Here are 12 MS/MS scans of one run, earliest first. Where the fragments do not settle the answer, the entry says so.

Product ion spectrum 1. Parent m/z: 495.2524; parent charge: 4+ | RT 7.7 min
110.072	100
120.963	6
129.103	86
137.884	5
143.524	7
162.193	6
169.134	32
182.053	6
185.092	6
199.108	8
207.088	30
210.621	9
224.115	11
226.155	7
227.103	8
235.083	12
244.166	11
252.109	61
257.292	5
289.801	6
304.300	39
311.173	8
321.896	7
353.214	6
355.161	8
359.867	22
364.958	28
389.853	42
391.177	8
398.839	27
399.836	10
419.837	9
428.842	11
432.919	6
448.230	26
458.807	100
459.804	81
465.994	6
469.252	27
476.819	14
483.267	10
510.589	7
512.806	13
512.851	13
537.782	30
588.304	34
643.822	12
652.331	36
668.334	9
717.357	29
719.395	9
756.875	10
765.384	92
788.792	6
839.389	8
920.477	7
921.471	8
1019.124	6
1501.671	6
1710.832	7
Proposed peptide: HNPVPEQTHSNPRPNPR with an M+1 precursor, probability 0.99
Backbone bonds with an ion: 7 of 16; Neutral mass: 1976.980 Da (M+1 peak)
What each peak is:
* 110.072 = imm(H)
* 765.384 = y13 2+
* 252.109 = b2
* 652.331 = y11 2+
* 588.304 = y10 2+
* 537.782 = y9 2+
* 469.252 = y8 2+
* 448.230 = b4
* 643.822 = y11-NH3 2+
* 235.083 = b2-NH3
* 224.115 = a2
* 756.875 = y13-NH3 2+
* 483.267 = y4
* 719.395 = y6-NH3
* 311.173 = internal NPV
* 355.161 = internal PEQ
* 510.589 = y13 3+

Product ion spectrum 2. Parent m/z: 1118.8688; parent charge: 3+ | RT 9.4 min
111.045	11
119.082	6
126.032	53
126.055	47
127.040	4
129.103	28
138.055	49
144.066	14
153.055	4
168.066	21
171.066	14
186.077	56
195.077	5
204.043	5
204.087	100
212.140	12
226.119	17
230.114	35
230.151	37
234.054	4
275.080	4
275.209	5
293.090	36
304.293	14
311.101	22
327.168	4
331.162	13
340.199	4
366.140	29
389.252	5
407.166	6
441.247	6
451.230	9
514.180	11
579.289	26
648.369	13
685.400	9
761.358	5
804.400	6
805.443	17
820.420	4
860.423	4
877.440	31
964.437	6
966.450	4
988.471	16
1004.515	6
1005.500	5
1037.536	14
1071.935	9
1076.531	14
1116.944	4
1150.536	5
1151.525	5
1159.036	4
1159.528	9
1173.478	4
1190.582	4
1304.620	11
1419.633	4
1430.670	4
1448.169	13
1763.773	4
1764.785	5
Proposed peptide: TQTKPPQQQPQTVQSQEDNNAQGGDSTANKK with an M+1 precursor, probability 0.90
Backbone bonds with an ion: 15 of 30; Neutral mass: 3353.585 Da (M+1 peak)
What each peak is:
* 230.114 = b2
* 877.440 = y9
* 129.103 = y1-H2O
* 579.289 = internal PPQQQ
* 988.471 = y10-NH3
* 1037.536 = b9
* 1076.531 = y11
* 331.162 = b3
* 1448.169 = y27 2+
* 648.369 = y6
* 1304.620 = y13
* 451.230 = internal PPQQ
* 1159.528 = y22 2+ isotope
* 441.247 = b4-H2O
* 1005.500 = y10
* 1764.785 = y17 isotope
* 275.209 = y2
* 1150.536 = y22-NH3 2+
* 389.252 = y3
* 1419.633 = y14
* 820.420 = y8
* 327.168 = internal PQT
* 1159.036 = y22 2+
* 1763.773 = y17
* 1190.582 = y12
* 860.423 = y9-NH3

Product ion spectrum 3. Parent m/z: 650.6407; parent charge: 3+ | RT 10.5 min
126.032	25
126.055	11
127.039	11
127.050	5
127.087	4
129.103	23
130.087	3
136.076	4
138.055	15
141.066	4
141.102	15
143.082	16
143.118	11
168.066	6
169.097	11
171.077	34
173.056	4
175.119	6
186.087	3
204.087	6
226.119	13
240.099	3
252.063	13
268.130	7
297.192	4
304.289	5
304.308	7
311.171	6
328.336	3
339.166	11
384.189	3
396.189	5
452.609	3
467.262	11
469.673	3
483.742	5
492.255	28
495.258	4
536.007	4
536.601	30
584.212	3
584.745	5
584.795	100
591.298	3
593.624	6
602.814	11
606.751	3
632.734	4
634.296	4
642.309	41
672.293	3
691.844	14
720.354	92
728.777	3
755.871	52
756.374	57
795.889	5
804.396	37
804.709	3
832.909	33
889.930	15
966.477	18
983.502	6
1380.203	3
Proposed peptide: GDP[+15.9949]GPAGVDGQP[+15.9949]GGP[+15.9949]GTRGPR, probability 0.65
Neutral mass: 1948.900 Da
What each peak is:
* 584.795 = y12 2+
* 720.354 = y15 2+
* 756.374 = y16 2+ isotope
* 755.871 = y16 2+
* 642.309 = y13 2+
* 804.396 = y17 2+
* 171.077 = internal P[+15.9949]G
* 832.909 = y18 2+
* 492.255 = y10 2+
* 966.477 = y10-NH3
* 143.082 = internal P[+15.9949]G-CO
* 141.102 = internal PA-CO
* 691.844 = y14 2+
* 226.119 = internal GPA
* 169.097 = internal PA
* 339.166 = internal P[+15.9949]GPA
* 268.130 = internal P[+15.9949]GP
* 175.119 = y1
* 983.502 = y10
* 795.889 = y17-NH3 2+
* 396.189 = internal P[+15.9949]GPAG
* 483.742 = y10-NH3 2+
* 495.258 = internal P[+15.9949]GPAGV
* 173.056 = b2
* 186.087 = internal GQ

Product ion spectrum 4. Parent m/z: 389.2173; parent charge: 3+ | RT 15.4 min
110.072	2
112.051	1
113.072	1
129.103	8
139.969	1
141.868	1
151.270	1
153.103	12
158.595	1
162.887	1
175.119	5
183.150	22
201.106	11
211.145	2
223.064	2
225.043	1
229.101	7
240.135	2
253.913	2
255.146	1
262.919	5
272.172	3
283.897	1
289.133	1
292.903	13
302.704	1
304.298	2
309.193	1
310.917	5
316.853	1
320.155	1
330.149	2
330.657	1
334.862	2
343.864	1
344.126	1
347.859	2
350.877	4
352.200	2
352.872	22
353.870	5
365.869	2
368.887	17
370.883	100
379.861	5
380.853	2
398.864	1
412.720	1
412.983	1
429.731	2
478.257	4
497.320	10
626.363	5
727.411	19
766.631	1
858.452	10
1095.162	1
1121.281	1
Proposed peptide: PIPMTEKPPR, probability 0.99
Mass error: -2.1 ppm; Backbone bonds with an ion: 7 of 9; Neutral mass: 1164.630 Da
What each peak is:
* 183.150 = a2
* 727.411 = y6
* 858.452 = y7
* 497.320 = y4
* 175.119 = y1
* 626.363 = y5
* 478.257 = y8 2+
* 272.172 = y2
* 429.731 = y7 2+
* 211.145 = b2
* 352.200 = y3-NH3
* 330.149 = internal PMT
* 255.146 = y2-NH3

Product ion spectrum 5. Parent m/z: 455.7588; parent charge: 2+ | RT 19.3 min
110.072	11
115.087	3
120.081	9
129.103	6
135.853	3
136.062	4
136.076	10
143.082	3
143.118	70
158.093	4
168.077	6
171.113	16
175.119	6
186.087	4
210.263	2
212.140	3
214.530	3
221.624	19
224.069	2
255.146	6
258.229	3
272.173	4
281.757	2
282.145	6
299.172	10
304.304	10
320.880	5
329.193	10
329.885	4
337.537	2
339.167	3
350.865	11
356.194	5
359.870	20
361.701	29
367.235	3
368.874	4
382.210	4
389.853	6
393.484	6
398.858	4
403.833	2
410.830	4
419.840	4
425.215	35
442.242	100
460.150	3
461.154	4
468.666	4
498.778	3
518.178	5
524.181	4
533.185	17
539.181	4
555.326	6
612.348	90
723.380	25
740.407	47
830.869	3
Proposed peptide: GLQGLP[+15.9949]GPR, probability 0.90
Mass error: -0.2 ppm; Backbone bonds with an ion: 7 of 8; Neutral mass: 909.503 Da
What each peak is:
* 442.242 = y4
* 612.348 = y6
* 143.118 = a2
* 740.407 = y7
* 425.215 = y4-NH3
* 723.380 = y7-NH3
* 221.624 = y4 2+
* 171.113 = b2
* 299.172 = b3
* 329.193 = y3
* 555.326 = y5
* 175.119 = y1
* 282.145 = b3-NH3
* 255.146 = y2-NH3
* 356.194 = b4
* 186.087 = internal QG
* 158.093 = y1-NH3
* 272.173 = y2
* 339.167 = b4-NH3

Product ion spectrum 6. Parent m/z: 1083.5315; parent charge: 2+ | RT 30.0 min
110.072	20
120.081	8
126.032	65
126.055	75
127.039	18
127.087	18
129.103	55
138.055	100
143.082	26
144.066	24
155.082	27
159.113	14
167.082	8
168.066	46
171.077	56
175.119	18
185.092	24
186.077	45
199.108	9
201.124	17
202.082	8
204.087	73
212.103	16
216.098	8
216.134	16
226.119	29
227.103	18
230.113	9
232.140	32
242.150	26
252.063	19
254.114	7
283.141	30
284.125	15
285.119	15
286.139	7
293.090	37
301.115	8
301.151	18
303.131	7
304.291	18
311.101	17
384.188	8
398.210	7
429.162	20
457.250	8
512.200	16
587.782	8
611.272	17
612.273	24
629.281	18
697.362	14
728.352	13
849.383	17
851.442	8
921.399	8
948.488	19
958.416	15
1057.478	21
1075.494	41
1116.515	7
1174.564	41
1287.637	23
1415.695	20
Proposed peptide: GSSSKPSDETVVLQTTTNSVE, probability 0.60
Neutral mass: 2165.048 Da
What each peak is:
* 1174.564 = b12
* 1075.494 = b11
* 1287.637 = b13
* 1057.478 = b11-H2O
* 1415.695 = b14
* 958.416 = b10-H2O
* 301.115 = b4-H2O
* 587.782 = b12 2+

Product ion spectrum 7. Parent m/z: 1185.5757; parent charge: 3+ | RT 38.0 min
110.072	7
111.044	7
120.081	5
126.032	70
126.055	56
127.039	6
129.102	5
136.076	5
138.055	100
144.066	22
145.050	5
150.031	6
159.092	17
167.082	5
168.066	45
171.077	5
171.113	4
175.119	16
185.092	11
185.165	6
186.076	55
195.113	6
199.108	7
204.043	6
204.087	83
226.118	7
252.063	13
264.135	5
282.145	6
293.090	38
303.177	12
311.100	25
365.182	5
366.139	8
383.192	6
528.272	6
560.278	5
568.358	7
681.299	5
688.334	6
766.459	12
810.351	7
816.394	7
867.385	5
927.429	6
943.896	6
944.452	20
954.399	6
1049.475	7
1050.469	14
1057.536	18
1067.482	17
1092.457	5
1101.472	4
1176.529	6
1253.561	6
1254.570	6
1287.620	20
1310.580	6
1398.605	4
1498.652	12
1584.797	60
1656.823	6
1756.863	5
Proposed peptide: HQNQTSNGSLWGSTPTTTAPSLTEIQQQQEQR with an M+1 precursor, probability 0.99
Backbone bonds with an ion: 16 of 31; Neutral mass: 3553.705 Da (M+1 peak)
What each peak is:
* 1584.797 = y13
* 1287.620 = y10
* 944.452 = y7
* 1057.536 = y8
* 159.092 = imm(W)
* 1067.482 = b10
* 175.119 = y1
* 1050.469 = b10-H2O isotope
* 1498.652 = b14
* 303.177 = y2
* 810.351 = b7
* 1049.475 = b10-H2O
* 816.394 = y6
* 110.072 = imm(H)
* 927.429 = y7-NH3
* 1310.580 = b12
* 954.399 = b9
* 1254.570 = b11 isotope
* 688.334 = y5
* 1253.561 = b11
* 560.278 = y4
* 1756.863 = y15

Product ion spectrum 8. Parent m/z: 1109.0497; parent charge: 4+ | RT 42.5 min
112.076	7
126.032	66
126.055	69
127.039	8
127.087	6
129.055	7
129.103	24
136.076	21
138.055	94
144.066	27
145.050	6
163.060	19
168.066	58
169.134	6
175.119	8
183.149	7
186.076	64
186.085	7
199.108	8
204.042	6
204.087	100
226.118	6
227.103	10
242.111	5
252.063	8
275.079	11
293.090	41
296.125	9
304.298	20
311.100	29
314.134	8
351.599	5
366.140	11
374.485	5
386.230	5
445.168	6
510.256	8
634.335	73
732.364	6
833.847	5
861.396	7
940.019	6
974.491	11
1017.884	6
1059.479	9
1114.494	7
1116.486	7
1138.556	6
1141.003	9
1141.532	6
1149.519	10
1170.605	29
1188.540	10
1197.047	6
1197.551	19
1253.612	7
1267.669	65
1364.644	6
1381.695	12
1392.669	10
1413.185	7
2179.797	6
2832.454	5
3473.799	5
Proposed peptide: DSNQLQTHTIENKQENNESSIPESLTLNPPVIETNNIDR with an M+1 precursor, probability 0.85
Backbone bonds with an ion: 10 of 38; Neutral mass: 4432.170 Da (M+1 peak)
What each peak is:
* 634.335 = y11 2+
* 1267.669 = y11
* 1170.605 = y10
* 1197.551 = b21-NH3 2+
* 1381.695 = y12
* 974.491 = y8
* 1149.519 = b20 2+
* 1141.003 = b20-NH3 2+
* 296.125 = internal PES-H2O
* 314.134 = internal PES
* 175.119 = y1
* 861.396 = y7
* 732.364 = y6
* 1138.556 = b10
* 1197.047 = b21-H2O 2+
* 445.168 = b4

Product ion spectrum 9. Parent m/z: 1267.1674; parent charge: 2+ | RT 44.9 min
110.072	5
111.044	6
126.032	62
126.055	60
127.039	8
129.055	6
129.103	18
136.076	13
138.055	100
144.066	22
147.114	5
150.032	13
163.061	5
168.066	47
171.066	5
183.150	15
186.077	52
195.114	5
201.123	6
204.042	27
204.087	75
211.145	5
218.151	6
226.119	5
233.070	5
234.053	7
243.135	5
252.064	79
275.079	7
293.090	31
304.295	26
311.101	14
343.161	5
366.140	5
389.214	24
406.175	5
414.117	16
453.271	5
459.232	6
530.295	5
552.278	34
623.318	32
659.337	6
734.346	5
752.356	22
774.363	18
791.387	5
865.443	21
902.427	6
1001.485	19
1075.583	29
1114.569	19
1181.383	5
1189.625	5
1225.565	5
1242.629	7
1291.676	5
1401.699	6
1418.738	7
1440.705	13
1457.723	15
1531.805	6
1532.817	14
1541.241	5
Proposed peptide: KSGGSLEDQVIQTNPILEAYGNAK with an M+1 precursor, probability 0.90
Backbone bonds with an ion: 16 of 23; Neutral mass: 2532.320 Da (M+1 peak)
What each peak is:
* 552.278 = y5
* 623.318 = y6
* 1075.583 = y10
* 389.214 = y4
* 752.356 = y7
* 865.443 = y8
* 1001.485 = b10
* 1114.569 = b11
* 774.363 = b8
* 129.103 = y1-H2O
* 1457.723 = b14
* 1532.817 = y14 isotope
* 136.076 = imm(Y)
* 1440.705 = b14-NH3
* 1418.738 = y13
* 1242.629 = b12
* 1401.699 = y13-NH3
* 201.123 = y2-NH3
* 659.337 = b7
* 1531.805 = y14
* 218.151 = y2
* 902.427 = b9
* 453.271 = internal PILE
* 147.114 = y1
* 1189.625 = y11
* 530.295 = b6
* 734.346 = y7-H2O
* 406.175 = internal AYGN
* 343.161 = internal DQV

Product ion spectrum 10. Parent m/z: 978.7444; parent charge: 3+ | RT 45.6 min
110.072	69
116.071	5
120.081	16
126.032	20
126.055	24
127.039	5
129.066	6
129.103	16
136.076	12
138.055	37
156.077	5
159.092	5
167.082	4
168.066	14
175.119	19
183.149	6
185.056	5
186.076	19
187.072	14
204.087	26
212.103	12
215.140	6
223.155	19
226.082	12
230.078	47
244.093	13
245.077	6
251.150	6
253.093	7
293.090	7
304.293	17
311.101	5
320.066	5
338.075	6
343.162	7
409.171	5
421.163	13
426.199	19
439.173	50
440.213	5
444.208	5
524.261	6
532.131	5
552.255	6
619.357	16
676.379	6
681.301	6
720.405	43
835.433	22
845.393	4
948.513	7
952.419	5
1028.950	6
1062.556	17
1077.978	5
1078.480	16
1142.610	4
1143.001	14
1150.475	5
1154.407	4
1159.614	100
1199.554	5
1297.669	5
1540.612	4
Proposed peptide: WDHIEVS[+79.9663]DDEDDTHPNIDTPSLFR with an M+1 precursor, probability 0.60 / WDHIEVSDDEDDT[+79.9663]HPNIDTPSLFR with an M+1 precursor, probability 0.30
The site of the modification is ambiguous.
Neutral mass: 2933.211 Da (M+1 peak)
What each peak is (best match):
* 1159.614 = y10
* 110.072 = imm(H)
* 439.173 = b3
* 720.405 = y6
* 835.433 = y7
* 175.119 = y1
* 223.155 = internal HI-CO
* 1062.556 = y9
* 619.357 = y5
* 120.081 = imm(F)
* 1078.480 = y19-H3PO4 2+ isotope
* 421.163 = b3-H2O
* 212.103 = internal PN
* 253.093 = internal DH
* 948.513 = y8
* 343.162 = internal NID
* 552.255 = b4
* 524.261 = a4
* 251.150 = internal HI
* 681.301 = b5
* 245.077 = internal DE
* 440.213 = internal PNID
* 159.092 = imm(W)
* 1077.978 = y19-H3PO4 2+
* 444.208 = internal NIDT

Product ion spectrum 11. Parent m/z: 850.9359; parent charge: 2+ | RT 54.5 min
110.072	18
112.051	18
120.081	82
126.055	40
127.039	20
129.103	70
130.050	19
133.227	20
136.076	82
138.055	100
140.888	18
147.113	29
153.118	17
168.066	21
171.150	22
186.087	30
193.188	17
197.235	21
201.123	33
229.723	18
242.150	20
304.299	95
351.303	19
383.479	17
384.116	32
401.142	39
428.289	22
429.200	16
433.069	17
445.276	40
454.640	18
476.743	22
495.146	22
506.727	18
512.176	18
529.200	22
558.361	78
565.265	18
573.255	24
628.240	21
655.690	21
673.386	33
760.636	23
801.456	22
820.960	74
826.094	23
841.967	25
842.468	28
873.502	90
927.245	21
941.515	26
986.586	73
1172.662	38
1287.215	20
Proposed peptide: N[+0.9840]GNNQWLTVDLGQIK, probability 0.75 / NGN[+0.9840]NQWLTVDLGQIK, probability 0.10 / NGNN[+0.9840]QWLTVDLGQIK, probability 0.05
Neutral mass: 1699.857 Da
What each peak is (best match):
* 873.502 = y8
* 558.361 = y5
* 986.586 = y9
* 129.103 = y1-H2O
* 445.276 = y4
* 401.142 = b4
* 1172.662 = y10
* 673.386 = y6
* 384.116 = b4-NH3
* 147.113 = y1
* 529.200 = b5
* 512.176 = b5-NH3

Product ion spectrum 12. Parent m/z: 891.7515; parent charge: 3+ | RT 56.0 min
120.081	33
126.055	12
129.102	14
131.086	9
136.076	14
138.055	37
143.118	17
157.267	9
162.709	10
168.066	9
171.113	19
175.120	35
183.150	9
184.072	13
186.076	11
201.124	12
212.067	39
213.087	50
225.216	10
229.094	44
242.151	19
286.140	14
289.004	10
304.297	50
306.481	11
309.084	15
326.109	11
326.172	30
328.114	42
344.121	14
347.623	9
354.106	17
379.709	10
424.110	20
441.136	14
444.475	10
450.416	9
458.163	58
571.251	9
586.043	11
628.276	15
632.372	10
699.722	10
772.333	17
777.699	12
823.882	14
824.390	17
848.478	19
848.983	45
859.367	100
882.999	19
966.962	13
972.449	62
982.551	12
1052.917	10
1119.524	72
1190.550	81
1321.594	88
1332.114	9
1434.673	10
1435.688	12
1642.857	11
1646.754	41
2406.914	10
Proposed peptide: NNNDIAVAVDPDIMAFISGSSHNDR with an M+1 precursor, probability 0.99
Backbone bonds with an ion: 13 of 24; Neutral mass: 2672.233 Da (M+1 peak)
What each peak is:
* 859.367 = y8
* 1321.594 = y12
* 1190.550 = y11
* 1119.524 = y10
* 972.449 = y9
* 458.163 = b4
* 213.087 = internal DP
* 229.094 = b2
* 328.114 = internal DPD
* 1646.754 = y15
* 212.067 = b2-NH3
* 175.120 = y1
* 120.081 = imm(F)
* 326.172 = internal PDI
* 171.113 = internal AV
* 242.151 = internal AVA
* 143.118 = internal AV-CO
* 824.390 = y15 2+ isotope
* 772.333 = y7
* 628.276 = y5
* 286.140 = internal AVD
* 441.136 = b4-NH3
* 823.882 = y15 2+
* 344.121 = internal NND
* 201.124 = internal IS
* 1435.688 = y13 isotope
* 326.109 = b3-NH3
* 1434.673 = y13
* 571.251 = b5

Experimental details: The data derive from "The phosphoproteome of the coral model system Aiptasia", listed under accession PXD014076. Source organism: Exaiptasia diaphana. The sample: material: whole anemones; extract: TiO2 phosphopeptide enrichment after high pH fractionation. The protein sample was treated with trypsin for digestion. The experiment used HCD for fragmentation.